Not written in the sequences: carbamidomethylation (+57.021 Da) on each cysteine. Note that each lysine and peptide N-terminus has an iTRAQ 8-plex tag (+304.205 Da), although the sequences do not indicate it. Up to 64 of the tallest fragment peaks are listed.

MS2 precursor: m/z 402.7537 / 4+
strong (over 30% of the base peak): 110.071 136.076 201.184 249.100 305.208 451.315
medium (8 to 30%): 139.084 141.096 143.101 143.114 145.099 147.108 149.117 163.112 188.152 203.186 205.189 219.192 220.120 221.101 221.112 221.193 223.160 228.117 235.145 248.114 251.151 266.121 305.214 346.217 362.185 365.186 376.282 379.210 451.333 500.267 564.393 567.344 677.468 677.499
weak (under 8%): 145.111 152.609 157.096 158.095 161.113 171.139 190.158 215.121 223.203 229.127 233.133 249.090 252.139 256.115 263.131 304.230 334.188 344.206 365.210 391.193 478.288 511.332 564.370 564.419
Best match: VYVQHLLK - 85%
Error: -10.1 ppm
Matched intensity: 28%
Bond coverage: 4 of 7
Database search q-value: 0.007
Protein: NADPH--cytochrome P450 reductase (POR, A0ABI7WFJ3)
Position in protein: 725-732
Measured neutral mass: 1606.986 Da
Residues whose order the peaks leave open: V1-Y2, V3-H5
Fragment matches:
- y1 +K, 451.315
- y2 +L, 564.393
- y3 +L, 677.499
- b2 +VY, 567.344
- a1, 376.282
- int(QHL), 379.210
- imm H, 110.071
- imm Y, 136.076
- intact tag, 305.214

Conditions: The sample was sourced from Felis catus. Sample details: time: 7 days post-infection. The sample was digested using trypsin. For these measurements the instrument was TripleTOF 5600.